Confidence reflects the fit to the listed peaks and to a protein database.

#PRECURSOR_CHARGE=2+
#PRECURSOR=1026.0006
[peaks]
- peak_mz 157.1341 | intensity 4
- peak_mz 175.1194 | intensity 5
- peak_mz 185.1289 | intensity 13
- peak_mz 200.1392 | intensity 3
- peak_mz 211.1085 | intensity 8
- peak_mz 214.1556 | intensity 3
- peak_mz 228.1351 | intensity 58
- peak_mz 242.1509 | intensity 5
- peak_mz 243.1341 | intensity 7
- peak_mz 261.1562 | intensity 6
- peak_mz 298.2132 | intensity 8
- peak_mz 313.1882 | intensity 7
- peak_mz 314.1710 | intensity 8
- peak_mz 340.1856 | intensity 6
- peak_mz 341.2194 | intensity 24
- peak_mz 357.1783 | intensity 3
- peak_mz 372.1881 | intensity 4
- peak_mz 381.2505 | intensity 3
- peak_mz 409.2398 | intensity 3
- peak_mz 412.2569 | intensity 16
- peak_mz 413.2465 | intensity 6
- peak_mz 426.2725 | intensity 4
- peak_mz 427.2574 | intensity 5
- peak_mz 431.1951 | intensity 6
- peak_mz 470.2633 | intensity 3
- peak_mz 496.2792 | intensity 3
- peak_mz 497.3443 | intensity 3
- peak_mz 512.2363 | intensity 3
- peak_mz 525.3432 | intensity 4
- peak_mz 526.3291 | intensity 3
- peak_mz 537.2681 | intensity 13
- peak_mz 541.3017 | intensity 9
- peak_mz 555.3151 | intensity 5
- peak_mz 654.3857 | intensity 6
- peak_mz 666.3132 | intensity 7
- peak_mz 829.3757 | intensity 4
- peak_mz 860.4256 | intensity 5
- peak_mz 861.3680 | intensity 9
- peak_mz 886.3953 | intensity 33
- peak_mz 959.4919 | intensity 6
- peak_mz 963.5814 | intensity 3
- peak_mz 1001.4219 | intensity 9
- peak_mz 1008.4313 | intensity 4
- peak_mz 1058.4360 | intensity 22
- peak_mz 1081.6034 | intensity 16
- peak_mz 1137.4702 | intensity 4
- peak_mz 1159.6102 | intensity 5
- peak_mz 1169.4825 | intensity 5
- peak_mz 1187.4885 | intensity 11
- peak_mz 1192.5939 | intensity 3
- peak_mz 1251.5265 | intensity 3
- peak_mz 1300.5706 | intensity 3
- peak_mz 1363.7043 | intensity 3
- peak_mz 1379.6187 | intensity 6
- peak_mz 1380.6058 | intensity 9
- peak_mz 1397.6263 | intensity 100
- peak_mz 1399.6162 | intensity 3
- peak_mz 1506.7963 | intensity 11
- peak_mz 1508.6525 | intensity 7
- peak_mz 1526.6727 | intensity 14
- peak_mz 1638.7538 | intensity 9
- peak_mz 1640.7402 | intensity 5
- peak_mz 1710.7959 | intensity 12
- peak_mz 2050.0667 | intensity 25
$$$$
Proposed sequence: VQIALEPLEGDGYEFENK
Confidence: 0.99
Explained intensity: 74% | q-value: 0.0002 | From protein: Elongation factor G (fusA1, A0ABY3Z3I9) | Protein positions: 523-540 | Species: Streptomyces rimosus | Measured neutral mass: 2049.987 Da | Order taken from the database: V1-Q2, F15-E16, N17-K18
Peak annotations:
mz,ion
261.1562,y2 +NK
537.2681,y4 +FE
666.3132,y5 +E
829.3757,y6 +Y
886.3953,y7 +G
1001.4219,y8 +D
1058.4360,y9 +G
1187.4885,y10 +E
1300.5706,y11 +L
1397.6263,y12 +P
1526.6727,y13 +E
1710.7959,y15 +AL
228.1351,b2 +VQ
341.2194,b3 +I
412.2569,b4 +A
525.3432,b5 +L
654.3857,b6 +E
372.1881,y3-H2O
1169.4825,y10-H2O
1379.6187,y12-H2O
1380.6058,y12-NH3
1508.6525,y13-H2O
211.1085,b2-NH3
200.1392,a2
497.3443,a5
157.1341,internal-IA-CO
185.1289,internal-IA
214.1556,internal-QI-CO
242.1509,internal-QI
243.1341,internal-LE
298.2132,internal-IAL
313.1882,internal-QIA
314.1710,internal-ALE
340.1856,internal-LEP
426.2725,internal-QIAL
427.2574,internal-IALE
512.2363,internal-PLEGD

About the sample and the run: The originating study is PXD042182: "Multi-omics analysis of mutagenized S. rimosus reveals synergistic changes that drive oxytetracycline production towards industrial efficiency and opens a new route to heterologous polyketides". The analysed material came from Streptomyces rimosus subsp. rimosus. Conditions of this sample: material: cells. Digestion protease: trypsin. For these measurements the instrument was Q Exactive HF. Note that fragments of known charge are reported as if singly charged.